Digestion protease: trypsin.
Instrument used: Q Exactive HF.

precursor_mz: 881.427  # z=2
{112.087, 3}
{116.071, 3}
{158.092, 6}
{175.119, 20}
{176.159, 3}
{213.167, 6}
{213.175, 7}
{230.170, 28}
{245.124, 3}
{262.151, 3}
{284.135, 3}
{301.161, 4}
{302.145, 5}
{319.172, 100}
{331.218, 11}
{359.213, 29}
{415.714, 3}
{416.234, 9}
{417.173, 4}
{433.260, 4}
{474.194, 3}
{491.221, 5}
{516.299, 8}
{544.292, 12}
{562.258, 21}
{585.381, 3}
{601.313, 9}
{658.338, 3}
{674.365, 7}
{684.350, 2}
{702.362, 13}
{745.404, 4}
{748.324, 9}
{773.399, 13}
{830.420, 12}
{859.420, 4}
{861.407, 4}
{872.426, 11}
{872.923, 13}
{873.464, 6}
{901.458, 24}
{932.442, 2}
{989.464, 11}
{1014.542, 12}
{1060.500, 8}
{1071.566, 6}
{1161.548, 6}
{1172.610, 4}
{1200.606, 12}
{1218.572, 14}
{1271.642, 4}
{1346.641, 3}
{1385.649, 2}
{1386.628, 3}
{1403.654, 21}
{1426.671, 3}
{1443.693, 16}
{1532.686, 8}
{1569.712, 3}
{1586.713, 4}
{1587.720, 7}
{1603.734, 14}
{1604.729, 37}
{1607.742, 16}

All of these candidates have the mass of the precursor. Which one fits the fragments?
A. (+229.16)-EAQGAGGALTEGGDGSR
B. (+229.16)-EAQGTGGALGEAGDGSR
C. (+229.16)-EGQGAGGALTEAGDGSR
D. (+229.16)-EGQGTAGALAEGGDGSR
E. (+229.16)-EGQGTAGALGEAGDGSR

The answer is E. Ion matches (b and y): 9 for A, 20 for B, 18 for C, 25 for D and 27 for E.

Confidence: 99%
Fragment ions: [(319.172, "y3"), (359.213, "b1"), (230.170, "intact tag"), (901.458, "b8"), (1403.654, "y16"), (562.258, "y6"), (175.119, "y1"), (1443.693, "b14"), (1218.572, "y14"), (702.362, "b5"), (773.399, "b6"), (872.923, "precursor-17^2+"), (1200.606, "b11"), (544.292, "b3"), (830.420, "b7"), (1014.542, "b9"), (872.426, "precursor-18^2+"), (989.464, "y11"), (331.218, "a1"), (748.324, "y8"), (416.234, "b2"), (601.313, "b4"), (1060.500, "y12"), (516.299, "a3"), (674.365, "a5"), (158.092, "y1-17"), (1071.566, "b10"), (1161.548, "y13"), (873.464, "a8"), (302.145, "y3-17"), (491.221, "y5"), (301.161, "y3-18"), (417.173, "y4-17"), (1271.642, "b12"), (1172.610, "a11"), (745.404, "a6"), (861.407, "y9"), (245.124, "y2-17"), (474.194, "y5-17"), (1426.671, "b14-17"), (262.151, "y2"), (1386.628, "y16-17"), (112.087, "imm(R-17)"), (1346.641, "y15"), (1385.649, "y16-18"), (932.442, "y10"), (684.350, "b5-18")]